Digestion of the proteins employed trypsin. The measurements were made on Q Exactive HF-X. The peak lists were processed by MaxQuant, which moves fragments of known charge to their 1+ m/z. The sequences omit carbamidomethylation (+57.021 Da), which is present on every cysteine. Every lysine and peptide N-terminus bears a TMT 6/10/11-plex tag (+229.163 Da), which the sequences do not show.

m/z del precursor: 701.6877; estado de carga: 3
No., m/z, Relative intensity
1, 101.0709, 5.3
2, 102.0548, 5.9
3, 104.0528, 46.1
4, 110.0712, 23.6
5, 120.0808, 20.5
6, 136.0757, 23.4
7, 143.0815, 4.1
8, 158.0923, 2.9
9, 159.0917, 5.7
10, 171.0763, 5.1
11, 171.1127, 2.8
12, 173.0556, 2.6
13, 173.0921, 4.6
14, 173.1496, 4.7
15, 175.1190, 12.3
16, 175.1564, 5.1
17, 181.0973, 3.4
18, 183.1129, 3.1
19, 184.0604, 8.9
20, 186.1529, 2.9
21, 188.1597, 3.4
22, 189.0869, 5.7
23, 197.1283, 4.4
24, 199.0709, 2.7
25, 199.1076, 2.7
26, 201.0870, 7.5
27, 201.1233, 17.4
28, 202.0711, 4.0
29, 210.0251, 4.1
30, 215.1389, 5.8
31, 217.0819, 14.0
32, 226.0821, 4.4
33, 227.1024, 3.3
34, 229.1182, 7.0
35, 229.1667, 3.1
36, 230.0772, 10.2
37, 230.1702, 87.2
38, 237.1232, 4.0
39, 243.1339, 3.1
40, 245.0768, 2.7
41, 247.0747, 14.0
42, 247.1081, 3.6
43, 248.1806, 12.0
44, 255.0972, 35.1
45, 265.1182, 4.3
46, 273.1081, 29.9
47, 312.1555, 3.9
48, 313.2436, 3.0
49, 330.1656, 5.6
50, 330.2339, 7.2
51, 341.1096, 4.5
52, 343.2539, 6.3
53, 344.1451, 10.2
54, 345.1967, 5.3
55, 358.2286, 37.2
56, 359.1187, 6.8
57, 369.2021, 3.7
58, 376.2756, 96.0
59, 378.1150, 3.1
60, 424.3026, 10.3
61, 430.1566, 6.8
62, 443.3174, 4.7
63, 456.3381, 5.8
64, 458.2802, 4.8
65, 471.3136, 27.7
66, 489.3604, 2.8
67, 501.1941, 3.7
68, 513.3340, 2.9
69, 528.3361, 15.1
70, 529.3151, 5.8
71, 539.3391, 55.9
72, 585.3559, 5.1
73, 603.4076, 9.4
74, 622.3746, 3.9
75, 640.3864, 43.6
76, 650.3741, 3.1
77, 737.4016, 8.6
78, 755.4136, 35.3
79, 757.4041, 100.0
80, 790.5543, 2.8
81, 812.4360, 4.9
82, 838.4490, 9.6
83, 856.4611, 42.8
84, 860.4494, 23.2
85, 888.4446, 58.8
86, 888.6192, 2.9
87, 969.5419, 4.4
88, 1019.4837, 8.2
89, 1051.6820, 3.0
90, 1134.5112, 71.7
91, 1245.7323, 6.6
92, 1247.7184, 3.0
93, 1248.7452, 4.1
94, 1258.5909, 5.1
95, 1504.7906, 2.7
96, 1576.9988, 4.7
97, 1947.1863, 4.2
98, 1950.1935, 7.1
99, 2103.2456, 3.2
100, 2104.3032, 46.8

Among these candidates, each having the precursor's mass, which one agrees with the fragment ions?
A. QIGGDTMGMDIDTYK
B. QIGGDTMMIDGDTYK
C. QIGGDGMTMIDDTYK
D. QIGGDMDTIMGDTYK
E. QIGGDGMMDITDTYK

The answer is E. Matched b and y fragment ions: 8 for A, 9 for B, 10 for C, 9 for D and 14 for E.

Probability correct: 0.99
Ions assigned: b6 = 757.4041; y1 = 376.2756; whole tag = 230.1702; b9 = 1134.5112; b7 = 888.4446; y2 = 539.3391; Imm-M = 104.0528; y3 = 640.3864; y5 = 856.4611; b1 = 358.2286; y4 = 755.4136; b2 = 471.3136; Imm-Y = 136.0757; a7 = 860.4494; internal DI-CO = 201.1233; b3 = 528.3361; internal MD = 247.0747; internal TD = 217.0819; internal GGD = 230.0772; y5-H2O = 838.4490; y4-H2O = 737.4016; b8 = 1019.4837; a1 = 330.2339; internal DI = 229.1182; internal IT = 215.1389; internal TD-CO = 189.0869; internal DIT = 330.1656; Imm-Q = 101.0709; b4 = 585.3559; a2 = 443.3174; y6 = 969.5419; internal IT-H2O = 197.1283; internal TY = 265.1182; internal TY-CO = 237.1232; y3-H2O = 622.3746; internal DIT-H2O = 312.1555; y4-H2O²⁺ = 369.2021; internal TY-H2O = 247.1081; internal MMD = 378.1150; internal IG = 171.1127; internal TD-H2O = 199.0709; internal GD = 173.0556